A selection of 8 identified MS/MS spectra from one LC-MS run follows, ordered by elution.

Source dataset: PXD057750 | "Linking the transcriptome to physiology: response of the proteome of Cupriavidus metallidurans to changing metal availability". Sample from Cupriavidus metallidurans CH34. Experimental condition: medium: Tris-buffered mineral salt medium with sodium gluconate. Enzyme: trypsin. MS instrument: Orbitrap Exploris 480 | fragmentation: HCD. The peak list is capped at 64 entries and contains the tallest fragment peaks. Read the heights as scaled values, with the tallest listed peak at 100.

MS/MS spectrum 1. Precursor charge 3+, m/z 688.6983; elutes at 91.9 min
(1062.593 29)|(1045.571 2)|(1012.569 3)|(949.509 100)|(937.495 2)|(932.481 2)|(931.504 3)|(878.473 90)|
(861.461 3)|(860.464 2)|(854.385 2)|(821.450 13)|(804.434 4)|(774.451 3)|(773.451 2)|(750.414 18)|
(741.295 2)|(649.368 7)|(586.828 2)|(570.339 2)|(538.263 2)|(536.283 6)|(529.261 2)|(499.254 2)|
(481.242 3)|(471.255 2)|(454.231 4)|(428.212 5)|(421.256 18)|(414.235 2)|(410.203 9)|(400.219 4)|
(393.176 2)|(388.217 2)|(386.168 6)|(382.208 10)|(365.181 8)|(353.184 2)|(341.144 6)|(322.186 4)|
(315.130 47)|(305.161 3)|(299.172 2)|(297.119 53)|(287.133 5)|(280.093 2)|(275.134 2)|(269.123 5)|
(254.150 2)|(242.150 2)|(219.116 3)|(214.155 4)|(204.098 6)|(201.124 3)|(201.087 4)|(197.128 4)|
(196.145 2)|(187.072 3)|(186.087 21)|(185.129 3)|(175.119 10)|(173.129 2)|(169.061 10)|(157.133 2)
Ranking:
1. (ac)-M(ox)LPSFPSAILALADGTVFR (0.90)
Assignments:
(1062.593 29) <y10>|(1045.571 2) <y10-NH3>|(1012.569 3) <?>|(949.509 100) <y9>|(937.495 2) <?>|(932.481 2) <y9-NH3>|(931.504 3) <y9-H2O>|(878.473 90) <y8>|
(861.461 3) <?>|(860.464 2) <y8-H2O>|(854.385 2) <?>|(821.450 13) <?>|(804.434 4) <?>|(774.451 3) <?>|(773.451 2) <?>|(750.414 18) <?>|
(741.295 2) <?>|(649.368 7) <?>|(586.828 2) <?>|(570.339 2) <?>|(538.263 2) <?>|(536.283 6) <?>|(529.261 2) <?>|(499.254 2) <?>|
(481.242 3) <?>|(471.255 2) <?>|(454.231 4) <?>|(428.212 5) <?>|(421.256 18) <y3>|(414.235 2) <?>|(410.203 9) <?>|(400.219 4) <?>|
(393.176 2) <?>|(388.217 2) <?>|(386.168 6) <?>|(382.208 10) <?>|(365.181 8) <?>|(353.184 2) <?>|(341.144 6) <?>|(322.186 4) <y2>|
(315.130 47) <?>|(305.161 3) <y2-NH3>|(299.172 2) <?>|(297.119 53) <?>|(287.133 5) <?>|(280.093 2) <?>|(275.134 2) <?>|(269.123 5) <?>|
(254.150 2) <?>|(242.150 2) <?>|(219.116 3) <?>|(214.155 4) <?>|(204.098 6) <?>|(201.124 3) <TV internal>|(201.087 4) <?>|(197.128 4) <?>|
(196.145 2) <?>|(187.072 3) <AD internal>|(186.087 21) <?>|(185.129 3) <AI internal>|(175.119 10) <y1>|(173.129 2) <TV-CO internal>|(169.061 10) <?>|(157.133 2) <AI-CO internal>

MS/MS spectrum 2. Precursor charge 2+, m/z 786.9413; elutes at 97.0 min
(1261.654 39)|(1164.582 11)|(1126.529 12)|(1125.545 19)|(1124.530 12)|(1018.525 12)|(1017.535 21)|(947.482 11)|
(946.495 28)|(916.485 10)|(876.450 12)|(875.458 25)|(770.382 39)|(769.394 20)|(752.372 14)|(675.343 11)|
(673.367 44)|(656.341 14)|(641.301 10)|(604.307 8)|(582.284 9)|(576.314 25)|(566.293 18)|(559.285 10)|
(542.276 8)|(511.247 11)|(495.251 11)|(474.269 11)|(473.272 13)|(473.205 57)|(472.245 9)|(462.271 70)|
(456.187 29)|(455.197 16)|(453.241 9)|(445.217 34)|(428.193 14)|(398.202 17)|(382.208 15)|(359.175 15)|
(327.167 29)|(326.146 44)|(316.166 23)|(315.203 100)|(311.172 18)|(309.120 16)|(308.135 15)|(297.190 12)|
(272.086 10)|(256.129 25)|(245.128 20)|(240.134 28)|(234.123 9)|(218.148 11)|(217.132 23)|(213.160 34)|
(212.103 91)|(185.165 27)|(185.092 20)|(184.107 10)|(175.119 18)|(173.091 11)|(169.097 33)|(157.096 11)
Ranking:
1. VIVPFAAGGTTDVVAR (0.90)
Assignments:
(1261.654 39) <y13>|(1164.582 11) <?>|(1126.529 12) <?>|(1125.545 19) <?>|(1124.530 12) <?>|(1018.525 12) <?>|(1017.535 21) <y11>|(947.482 11) <?>|
(946.495 28) <y10>|(916.485 10) <?>|(876.450 12) <?>|(875.458 25) <y9>|(770.382 39) <?>|(769.394 20) <?>|(752.372 14) <?>|(675.343 11) <?>|
(673.367 44) <?>|(656.341 14) <?>|(641.301 10) <?>|(604.307 8) <?>|(582.284 9) <?>|(576.314 25) <?>|(566.293 18) <?>|(559.285 10) <?>|
(542.276 8) <?>|(511.247 11) <?>|(495.251 11) <?>|(474.269 11) <?>|(473.272 13) <?>|(473.205 57) <?>|(472.245 9) <?>|(462.271 70) <?>|
(456.187 29) <?>|(455.197 16) <?>|(453.241 9) <?>|(445.217 34) <?>|(428.193 14) <?>|(398.202 17) <?>|(382.208 15) <?>|(359.175 15) <?>|
(327.167 29) <?>|(326.146 44) <?>|(316.166 23) <?>|(315.203 100) <?>|(311.172 18) <?>|(309.120 16) <?>|(308.135 15) <?>|(297.190 12) <?>|
(272.086 10) <?>|(256.129 25) <?>|(245.128 20) <?>|(240.134 28) <?>|(234.123 9) <?>|(218.148 11) <?>|(217.132 23) <?>|(213.160 34) <b2>|
(212.103 91) <?>|(185.165 27) <a2>|(185.092 20) <?>|(184.107 10) <?>|(175.119 18) <y1>|(173.091 11) <?>|(169.097 33) <?>|(157.096 11) <?>

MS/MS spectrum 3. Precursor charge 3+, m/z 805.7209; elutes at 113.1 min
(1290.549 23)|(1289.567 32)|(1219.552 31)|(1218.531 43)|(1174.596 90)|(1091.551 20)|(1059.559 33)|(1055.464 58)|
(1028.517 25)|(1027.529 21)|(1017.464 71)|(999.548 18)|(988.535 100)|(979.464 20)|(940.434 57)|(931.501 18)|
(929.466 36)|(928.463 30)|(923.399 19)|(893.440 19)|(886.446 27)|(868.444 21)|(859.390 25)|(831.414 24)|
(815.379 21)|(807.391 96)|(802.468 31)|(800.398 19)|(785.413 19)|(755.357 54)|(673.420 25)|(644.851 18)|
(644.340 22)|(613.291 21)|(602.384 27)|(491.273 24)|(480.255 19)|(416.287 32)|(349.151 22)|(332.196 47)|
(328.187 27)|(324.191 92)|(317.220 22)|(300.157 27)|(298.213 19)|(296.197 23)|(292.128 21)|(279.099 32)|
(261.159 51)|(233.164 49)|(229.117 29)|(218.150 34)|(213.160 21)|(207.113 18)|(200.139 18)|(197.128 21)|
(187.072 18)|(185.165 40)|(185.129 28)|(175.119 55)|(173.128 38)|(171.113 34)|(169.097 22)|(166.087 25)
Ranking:
1. VLGVDDDTLVVAYDGQGSMYAAR (0.99)
Assignments:
(1290.549 23) <?>|(1289.567 32) <y12>|(1219.552 31) <?>|(1218.531 43) <y11>|(1174.596 90) <?>|(1091.551 20) <?>|(1059.559 33) <?>|(1055.464 58) <y10>|
(1028.517 25) <?>|(1027.529 21) <b10>|(1017.464 71) <?>|(999.548 18) <?>|(988.535 100) <?>|(979.464 20) <?>|(940.434 57) <y9>|(931.501 18) <?>|
(929.466 36) <?>|(928.463 30) <b9>|(923.399 19) <y9-NH3>|(893.440 19) <?>|(886.446 27) <?>|(868.444 21) <?>|(859.390 25) <?>|(831.414 24) <?>|
(815.379 21) <b8>|(807.391 96) <?>|(802.468 31) <?>|(800.398 19) <?>|(785.413 19) <?>|(755.357 54) <y7>|(673.420 25) <?>|(644.851 18) <?>|
(644.340 22) <?>|(613.291 21) <?>|(602.384 27) <?>|(491.273 24) <?>|(480.255 19) <y4>|(416.287 32) <?>|(349.151 22) <?>|(332.196 47) <?>|
(328.187 27) <?>|(324.191 92) <?>|(317.220 22) <?>|(300.157 27) <?>|(298.213 19) <?>|(296.197 23) <?>|(292.128 21) <?>|(279.099 32) <?>|
(261.159 51) <?>|(233.164 49) <?>|(229.117 29) <?>|(218.150 34) <?>|(213.160 21) <b2>|(207.113 18) <?>|(200.139 18) <?>|(197.128 21) <?>|
(187.072 18) <?>|(185.165 40) <a2>|(185.129 28) <?>|(175.119 55) <y1>|(173.128 38) <?>|(171.113 34) <?>|(169.097 22) <?>|(166.087 25) <?>

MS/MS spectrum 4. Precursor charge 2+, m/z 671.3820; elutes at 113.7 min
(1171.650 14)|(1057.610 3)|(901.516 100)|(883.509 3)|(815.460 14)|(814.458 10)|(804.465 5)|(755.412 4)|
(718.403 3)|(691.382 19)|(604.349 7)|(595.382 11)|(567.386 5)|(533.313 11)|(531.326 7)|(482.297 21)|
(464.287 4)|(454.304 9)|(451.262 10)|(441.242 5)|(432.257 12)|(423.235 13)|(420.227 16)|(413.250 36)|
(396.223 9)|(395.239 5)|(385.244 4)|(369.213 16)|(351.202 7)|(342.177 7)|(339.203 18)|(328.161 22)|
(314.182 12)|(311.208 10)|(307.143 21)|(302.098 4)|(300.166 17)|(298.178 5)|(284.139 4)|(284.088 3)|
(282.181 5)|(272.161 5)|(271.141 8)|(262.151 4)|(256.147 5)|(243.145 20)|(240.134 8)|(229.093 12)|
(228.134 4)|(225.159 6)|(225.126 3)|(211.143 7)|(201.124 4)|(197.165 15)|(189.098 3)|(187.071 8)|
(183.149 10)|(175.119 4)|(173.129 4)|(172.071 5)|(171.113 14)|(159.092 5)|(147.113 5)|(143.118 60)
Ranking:
1. GIGGGVPLSALLC(cam)K (0.99)
Assignments:
(1171.650 14) <y12>|(1057.610 3) <y10>|(901.516 100) <y8>|(883.509 3) <y8-H2O>|(815.460 14) <?>|(814.458 10) <?>|(804.465 5) <y7>|(755.412 4) <?>|
(718.403 3) <?>|(691.382 19) <y6>|(604.349 7) <y5>|(595.382 11) <PLSALL internal>|(567.386 5) <?>|(533.313 11) <y4>|(531.326 7) <?>|(482.297 21) <PLSAL internal>|
(464.287 4) <?>|(454.304 9) <?>|(451.262 10) <y8++>|(441.242 5) <b6>|(432.257 12) <?>|(423.235 13) <b6-H2O>|(420.227 16) <y3>|(413.250 36) <a6>|
(396.223 9) <?>|(395.239 5) <?>|(385.244 4) <LSAL internal>|(369.213 16) <PLSA internal>|(351.202 7) <?>|(342.177 7) <b5>|(339.203 18) <?>|(328.161 22) <?>|
(314.182 12) <a5>|(311.208 10) <?>|(307.143 21) <y2>|(302.098 4) <?>|(300.166 17) <?>|(298.178 5) <PLS internal>|(284.139 4) <?>|(284.088 3) <?>|
(282.181 5) <?>|(272.161 5) <LSA internal>|(271.141 8) <GGGV internal>|(262.151 4) <?>|(256.147 5) <?>|(243.145 20) <?>|(240.134 8) <?>|(229.093 12) <?>|
(228.134 4) <b3>|(225.159 6) <?>|(225.126 3) <?>|(211.143 7) <PL internal>|(201.124 4) <LS internal>|(197.165 15) <?>|(189.098 3) <?>|(187.071 8) <?>|
(183.149 10) <PL-CO internal>|(175.119 4) <?>|(173.129 4) <LS-CO internal>|(172.071 5) <GGG internal>|(171.113 14) <b2>|(159.092 5) <?>|(147.113 5) <y1>|(143.118 60) <a2>

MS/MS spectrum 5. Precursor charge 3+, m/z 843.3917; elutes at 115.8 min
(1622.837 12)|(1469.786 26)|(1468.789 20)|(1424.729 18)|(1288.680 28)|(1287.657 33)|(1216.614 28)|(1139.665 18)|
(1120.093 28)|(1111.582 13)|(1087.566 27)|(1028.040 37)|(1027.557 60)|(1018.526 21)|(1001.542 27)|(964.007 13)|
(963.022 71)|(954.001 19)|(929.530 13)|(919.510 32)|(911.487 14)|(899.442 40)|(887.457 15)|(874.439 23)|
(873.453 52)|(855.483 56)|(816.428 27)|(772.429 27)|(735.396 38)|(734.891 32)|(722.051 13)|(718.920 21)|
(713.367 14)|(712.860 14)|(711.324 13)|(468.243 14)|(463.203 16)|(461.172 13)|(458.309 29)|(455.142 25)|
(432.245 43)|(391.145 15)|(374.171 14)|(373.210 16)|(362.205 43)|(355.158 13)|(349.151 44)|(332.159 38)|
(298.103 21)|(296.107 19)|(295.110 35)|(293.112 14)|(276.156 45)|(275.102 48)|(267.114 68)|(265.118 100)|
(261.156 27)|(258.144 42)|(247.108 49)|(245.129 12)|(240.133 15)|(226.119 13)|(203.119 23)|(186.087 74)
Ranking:
1. M(ox)FC(cam)YLPFEHAESLDAQDIAVR (0.99)
Assignments:
(1622.837 12) <?>|(1469.786 26) <?>|(1468.789 20) <?>|(1424.729 18) <y13>|(1288.680 28) <?>|(1287.657 33) <y12>|(1216.614 28) <y11>|(1139.665 18) <?>|
(1120.093 28) <?>|(1111.582 13) <?>|(1087.566 27) <y10>|(1028.040 37) <?>|(1027.557 60) <?>|(1018.526 21) <?>|(1001.542 27) <?>|(964.007 13) <?>|
(963.022 71) <?>|(954.001 19) <?>|(929.530 13) <?>|(919.510 32) <?>|(911.487 14) <?>|(899.442 40) <y16++>|(887.457 15) <y8>|(874.439 23) <?>|
(873.453 52) <?>|(855.483 56) <?>|(816.428 27) <?>|(772.429 27) <y7>|(735.396 38) <?>|(734.891 32) <?>|(722.051 13) <?>|(718.920 21) <?>|
(713.367 14) <y13++ 13C>|(712.860 14) <y13++>|(711.324 13) <?>|(468.243 14) <?>|(463.203 16) <?>|(461.172 13) <?>|(458.309 29) <y4>|(455.142 25) <b3>|
(432.245 43) <?>|(391.145 15) <b3-CH4SO>|(374.171 14) <?>|(373.210 16) <?>|(362.205 43) <?>|(355.158 13) <?>|(349.151 44) <?>|(332.159 38) <?>|
(298.103 21) <?>|(296.107 19) <?>|(295.110 35) <b2>|(293.112 14) <?>|(276.156 45) <?>|(275.102 48) <?>|(267.114 68) <a2>|(265.118 100) <?>|
(261.156 27) <?>|(258.144 42) <?>|(247.108 49) <?>|(245.129 12) <?>|(240.133 15) <?>|(226.119 13) <?>|(203.119 23) <?>|(186.087 74) <?>

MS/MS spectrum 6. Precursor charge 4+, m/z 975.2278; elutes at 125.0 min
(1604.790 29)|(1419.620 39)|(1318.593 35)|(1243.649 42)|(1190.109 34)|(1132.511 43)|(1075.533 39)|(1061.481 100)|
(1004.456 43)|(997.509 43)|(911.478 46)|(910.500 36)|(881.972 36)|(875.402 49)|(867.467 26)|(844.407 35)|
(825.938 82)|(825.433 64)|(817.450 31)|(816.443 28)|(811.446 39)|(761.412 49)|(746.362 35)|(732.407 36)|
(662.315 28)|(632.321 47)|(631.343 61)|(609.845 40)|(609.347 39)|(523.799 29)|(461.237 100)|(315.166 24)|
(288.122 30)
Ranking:
1. KVVQMAHALGVTVEGELGC(cam)LGSLETGEAGEEDGIGAEGK (0.90)
Assignments:
(1604.790 29) <?>|(1419.620 39) <y15>|(1318.593 35) <y14>|(1243.649 42) <?>|(1190.109 34) <?>|(1132.511 43) <y12>|(1075.533 39) <?>|(1061.481 100) <y11>|
(1004.456 43) <y10>|(997.509 43) <?>|(911.478 46) <?>|(910.500 36) <b18++>|(881.972 36) <b17++>|(875.402 49) <y9>|(867.467 26) <?>|(844.407 35) <?>|
(825.938 82) <b16++ 13C>|(825.433 64) <b16++>|(817.450 31) <?>|(816.443 28) <b16-H2O++>|(811.446 39) <?>|(761.412 49) <?>|(746.362 35) <y8>|(732.407 36) <b14++>|
(662.315 28) <?>|(632.321 47) <?>|(631.343 61) <y7>|(609.845 40) <b12-NH3++>|(609.347 39) <b12-H2O++>|(523.799 29) <?>|(461.237 100) <y5>|(315.166 24) <y3-H2O>|
(288.122 30) <ETG internal>

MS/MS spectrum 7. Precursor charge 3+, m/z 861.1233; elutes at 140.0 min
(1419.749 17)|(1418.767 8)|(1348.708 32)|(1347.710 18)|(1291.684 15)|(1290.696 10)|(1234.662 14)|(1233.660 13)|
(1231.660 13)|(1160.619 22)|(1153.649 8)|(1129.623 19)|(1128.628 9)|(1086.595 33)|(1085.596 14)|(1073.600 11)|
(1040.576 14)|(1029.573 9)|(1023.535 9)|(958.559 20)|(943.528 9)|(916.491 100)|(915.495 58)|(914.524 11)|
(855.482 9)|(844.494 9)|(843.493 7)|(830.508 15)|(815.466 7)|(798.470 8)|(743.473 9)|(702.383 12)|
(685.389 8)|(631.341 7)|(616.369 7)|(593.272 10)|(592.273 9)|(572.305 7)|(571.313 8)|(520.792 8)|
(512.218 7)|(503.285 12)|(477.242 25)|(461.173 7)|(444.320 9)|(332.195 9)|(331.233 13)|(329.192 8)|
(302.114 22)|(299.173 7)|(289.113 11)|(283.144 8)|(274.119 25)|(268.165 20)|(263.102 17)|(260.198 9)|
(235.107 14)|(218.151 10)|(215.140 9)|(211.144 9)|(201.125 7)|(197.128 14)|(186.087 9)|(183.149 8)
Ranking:
1. LTALTGGALGNAFYASDGASAVEIALK (0.99)
Assignments:
(1419.749 17) <?>|(1418.767 8) <?>|(1348.708 32) <?>|(1347.710 18) <?>|(1291.684 15) <?>|(1290.696 10) <?>|(1234.662 14) <?>|(1233.660 13) <?>|
(1231.660 13) <y13>|(1160.619 22) <y12>|(1153.649 8) <?>|(1129.623 19) <?>|(1128.628 9) <?>|(1086.595 33) <?>|(1085.596 14) <?>|(1073.600 11) <y11>|
(1040.576 14) <b12>|(1029.573 9) <?>|(1023.535 9) <?>|(958.559 20) <y10>|(943.528 9) <?>|(916.491 100) <?>|(915.495 58) <?>|(914.524 11) <?>|
(855.482 9) <?>|(844.494 9) <?>|(843.493 7) <?>|(830.508 15) <y8>|(815.466 7) <?>|(798.470 8) <b9>|(743.473 9) <y7>|(702.383 12) <?>|
(685.389 8) <b8>|(631.341 7) <?>|(616.369 7) <?>|(593.272 10) <?>|(592.273 9) <?>|(572.305 7) <y12-NH3++>|(571.313 8) <?>|(520.792 8) <?>|
(512.218 7) <?>|(503.285 12) <?>|(477.242 25) <?>|(461.173 7) <?>|(444.320 9) <y4>|(332.195 9) <?>|(331.233 13) <y3>|(329.192 8) <?>|
(302.114 22) <?>|(299.173 7) <GGAL internal>|(289.113 11) <?>|(283.144 8) <?>|(274.119 25) <?>|(268.165 20) <b3-H2O>|(263.102 17) <?>|(260.198 9) <y2>|
(235.107 14) <?>|(218.151 10) <?>|(215.140 9) <b2>|(211.144 9) <?>|(201.125 7) <?>|(197.128 14) <b2-H2O>|(186.087 9) <GGA internal>|(183.149 8) <?>
Probable co-eluting peptide: DWAGGFGLPLLDSQSR/2 at m/z 859.93, with b2 302.114, y4 477.242, y5 592.273, y8 915.495, y10 1085.596

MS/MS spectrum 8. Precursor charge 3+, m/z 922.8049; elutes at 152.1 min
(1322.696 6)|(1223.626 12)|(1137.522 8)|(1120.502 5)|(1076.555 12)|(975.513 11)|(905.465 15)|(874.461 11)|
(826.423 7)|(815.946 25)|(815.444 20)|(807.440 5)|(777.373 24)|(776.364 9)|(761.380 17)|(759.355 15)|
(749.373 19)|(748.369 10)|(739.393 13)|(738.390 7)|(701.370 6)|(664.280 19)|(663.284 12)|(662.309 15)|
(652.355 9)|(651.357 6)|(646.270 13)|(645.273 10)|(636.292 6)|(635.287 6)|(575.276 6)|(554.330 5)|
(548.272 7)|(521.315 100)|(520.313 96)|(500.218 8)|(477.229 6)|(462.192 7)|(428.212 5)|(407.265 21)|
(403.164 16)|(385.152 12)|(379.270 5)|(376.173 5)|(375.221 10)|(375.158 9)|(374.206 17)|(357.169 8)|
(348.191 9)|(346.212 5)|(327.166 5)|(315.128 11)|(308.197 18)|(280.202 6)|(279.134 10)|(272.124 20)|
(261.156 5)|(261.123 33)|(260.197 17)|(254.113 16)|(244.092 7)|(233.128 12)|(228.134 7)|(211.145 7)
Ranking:
1. INEAFYNEGVPPIVFTTLVNAESNK (0.99)
Assignments:
(1322.696 6) <y12>|(1223.626 12) <y11>|(1137.522 8) <b10>|(1120.502 5) <b10-NH3>|(1076.555 12) <y10>|(975.513 11) <y9>|(905.465 15) <?>|(874.461 11) <y8>|
(826.423 7) <?>|(815.946 25) <y15++ 13C>|(815.444 20) <y15++>|(807.440 5) <?>|(777.373 24) <?>|(776.364 9) <?>|(761.380 17) <y7>|(759.355 15) <?>|
(749.373 19) <?>|(748.369 10) <?>|(739.393 13) <?>|(738.390 7) <?>|(701.370 6) <?>|(664.280 19) <?>|(663.284 12) <?>|(662.309 15) <y6>|
(652.355 9) <?>|(651.357 6) <?>|(646.270 13) <?>|(645.273 10) <?>|(636.292 6) <?>|(635.287 6) <?>|(575.276 6) <b5>|(554.330 5) <?>|
(548.272 7) <y5>|(521.315 100) <?>|(520.313 96) <?>|(500.218 8) <?>|(477.229 6) <y4>|(462.192 7) <?>|(428.212 5) <b4>|(407.265 21) <?>|
(403.164 16) <?>|(385.152 12) <?>|(379.270 5) <?>|(376.173 5) <?>|(375.221 10) <?>|(375.158 9) <?>|(374.206 17) <?>|(357.169 8) <?>|
(348.191 9) <y3>|(346.212 5) <?>|(327.166 5) <?>|(315.128 11) <?>|(308.197 18) <?>|(280.202 6) <?>|(279.134 10) <?>|(272.124 20) <?>|
(261.156 5) <y2>|(261.123 33) <?>|(260.197 17) <?>|(254.113 16) <?>|(244.092 7) <?>|(233.128 12) <?>|(228.134 7) <b2>|(211.145 7) <?>